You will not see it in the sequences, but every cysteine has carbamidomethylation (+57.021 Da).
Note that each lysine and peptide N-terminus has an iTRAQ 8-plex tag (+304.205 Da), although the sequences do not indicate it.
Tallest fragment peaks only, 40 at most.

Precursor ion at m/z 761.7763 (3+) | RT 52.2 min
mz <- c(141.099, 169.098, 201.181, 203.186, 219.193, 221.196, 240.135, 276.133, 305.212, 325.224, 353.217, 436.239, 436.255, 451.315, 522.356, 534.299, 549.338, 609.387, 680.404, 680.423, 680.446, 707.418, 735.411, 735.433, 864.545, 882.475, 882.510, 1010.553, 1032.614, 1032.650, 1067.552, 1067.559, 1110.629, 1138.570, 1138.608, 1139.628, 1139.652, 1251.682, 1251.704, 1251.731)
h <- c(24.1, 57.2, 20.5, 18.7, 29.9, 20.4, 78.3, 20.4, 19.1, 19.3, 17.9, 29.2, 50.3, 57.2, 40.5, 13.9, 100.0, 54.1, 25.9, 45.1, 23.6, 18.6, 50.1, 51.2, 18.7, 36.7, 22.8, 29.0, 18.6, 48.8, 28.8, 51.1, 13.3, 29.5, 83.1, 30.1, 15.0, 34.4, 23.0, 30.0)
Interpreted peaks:
451.315 → y1
522.356 → y2
609.387 → y3
680.423 → y4
864.545 → y6
1032.650 → y8
436.255 → b1
549.338 → b2
735.411 → b3
882.475 → b4
1010.553 → b5
1067.559 → b6
1138.608 → b7
1251.682 → b8
707.418 → a3
169.098 → internal PA
240.135 → internal PAA
276.133 → internal FQ
353.217 → internal AIPA
305.212 → cleaved tag
What it could be:
#1 MLWFQGAIPAAIASAK (almost certain, 99%)
Modifications: only the fixed ones | Calculated monoisotopic mass: 2282.3071 Da | Share of listed intensity explained: 65% | Cleavages seen: 13 of 15 | Source protein: UBX domain-containing protein 4 (Ubxn4, Q8VCH8) | Species: Mus musculus | Residues whose order the peaks leave open: P9-A10, A11-I12

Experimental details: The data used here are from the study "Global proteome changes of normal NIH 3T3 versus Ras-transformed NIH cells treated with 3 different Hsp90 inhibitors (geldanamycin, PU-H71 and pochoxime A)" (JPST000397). Sample origin: Mus musculus. Sample details: material: cultured fibroblast cells; time: 24 h treatment; medium: DMEM with 10% fetal bovine serum; mixed in run: normal NIH-3T3 and Ras-transformed NIH-3T3 cells treated with vehicle (DMSO), geldanamycin, PU-H71 or pochoxime A. Cleaved with trypsin. The peptides were measured on TripleTOF 5600.